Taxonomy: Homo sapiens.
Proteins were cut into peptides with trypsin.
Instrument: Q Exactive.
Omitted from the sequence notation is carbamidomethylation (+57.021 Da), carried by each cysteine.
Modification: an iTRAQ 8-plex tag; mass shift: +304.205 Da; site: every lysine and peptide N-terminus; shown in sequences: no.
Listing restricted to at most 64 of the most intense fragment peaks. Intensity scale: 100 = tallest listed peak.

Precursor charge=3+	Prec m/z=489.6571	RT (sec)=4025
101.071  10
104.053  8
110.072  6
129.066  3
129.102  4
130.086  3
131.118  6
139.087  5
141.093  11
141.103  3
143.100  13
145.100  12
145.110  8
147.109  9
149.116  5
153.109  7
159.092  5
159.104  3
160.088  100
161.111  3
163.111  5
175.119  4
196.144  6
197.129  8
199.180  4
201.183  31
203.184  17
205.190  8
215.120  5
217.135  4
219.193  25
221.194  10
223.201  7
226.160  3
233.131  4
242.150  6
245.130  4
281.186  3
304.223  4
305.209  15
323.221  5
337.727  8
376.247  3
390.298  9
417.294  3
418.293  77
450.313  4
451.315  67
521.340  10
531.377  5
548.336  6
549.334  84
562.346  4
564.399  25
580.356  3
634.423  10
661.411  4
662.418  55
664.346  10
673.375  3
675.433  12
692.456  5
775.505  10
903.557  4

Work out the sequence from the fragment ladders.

The 3+ precursor ion, m/z 489.6571, has neutral mass 1465.949 Da.

y series, read from the C-terminus, starting from water plus a proton (19.018):
y1 451.315: +432.297 = K(+304.21)
y2 564.399: +113.084 = L/I
y3 692.456: +128.057 = Q
Last y -> MH+ (whole peptide): 774.50 = an open gap

b series, N-terminal residue first, counted from a proton (1.007):
b1 418.293: +417.286 = L/I with the terminal +304.21
b2 549.334: +131.041 = M
b3 662.418: +113.084 = L/I
b4 775.505: +113.087 = L/I
b5 903.557: +128.052 = Q
Remainder from the last b ion to MH+ minus water: 545.39 = a gap that fits K(+304.21) + L/I (order open)

For the matched peptide, LMLLQIK, the calculated mass is 1465.952 Da. The steps do not tell L from I, so the letters chosen there are not shown by the ladders.

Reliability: 98%
Fragment matches: 451.315 [y1], 226.160 [y1²⁺], 564.399 [y2], 692.456 [y3], 418.293 [b1], 549.334 [b2], 662.418 [b3], 775.505 [b4], 903.557 [b5], 675.433 [y3-NH3], 390.298 [a1], 521.340 [a2], 634.423 [a3], 217.135 [int. ML-CO], 242.150 [int. LQ], 245.130 [int. ML], 101.071 [Imm-Q], 104.053 [Imm-M], 305.209 [whole tag]